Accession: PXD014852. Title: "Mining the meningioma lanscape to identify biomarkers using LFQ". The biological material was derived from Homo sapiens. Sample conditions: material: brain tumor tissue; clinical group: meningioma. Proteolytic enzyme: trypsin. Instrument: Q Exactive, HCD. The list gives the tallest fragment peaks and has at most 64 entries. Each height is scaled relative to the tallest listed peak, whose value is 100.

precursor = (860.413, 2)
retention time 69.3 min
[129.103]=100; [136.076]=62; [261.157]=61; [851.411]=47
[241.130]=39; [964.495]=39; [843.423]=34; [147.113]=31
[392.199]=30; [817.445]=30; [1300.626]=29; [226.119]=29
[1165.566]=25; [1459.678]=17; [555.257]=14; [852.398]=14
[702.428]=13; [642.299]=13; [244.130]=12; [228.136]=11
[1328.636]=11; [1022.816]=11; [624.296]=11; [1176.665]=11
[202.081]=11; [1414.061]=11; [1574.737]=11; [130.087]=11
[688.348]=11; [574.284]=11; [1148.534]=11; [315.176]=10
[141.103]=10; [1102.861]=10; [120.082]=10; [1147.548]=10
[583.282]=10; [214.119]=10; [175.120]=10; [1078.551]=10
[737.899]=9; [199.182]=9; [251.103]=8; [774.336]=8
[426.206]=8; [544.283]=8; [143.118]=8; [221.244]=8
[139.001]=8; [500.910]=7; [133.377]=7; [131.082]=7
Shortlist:
1) [Carbamidomethyl]-TRPEFYLNSYMNK (25%)
2) TRPE[Carbamidomethyl]FYLNSYMNK (20%)
Peak labels under the best match: 120.082 = imm(F), 129.103 = y1-H2O+, 130.087 = y1-NH3+, 131.082 = a1+, 136.076 = imm(Y), 147.113 = y1+, 228.136 = internal LN, 244.130 = y2-NH3+, 251.103 = internal SY, 261.157 = y2+, 315.176 = b2+, 392.199 = y3+, 426.206 = b6++, 555.257 = y4+, 574.284 = b9-H2O++, 583.282 = b9++, 624.296 = y5-H2O+, 642.299 = y5+, 688.348 = b5+, 851.411 = b6+, 852.398 = y7-NH3+, 964.495 = b7+, 1078.551 = b8+, 1147.548 = b9-H2O+, 1148.534 = b9-NH3+, 1165.566 = b9+, 1328.636 = b10+, 1459.678 = b11+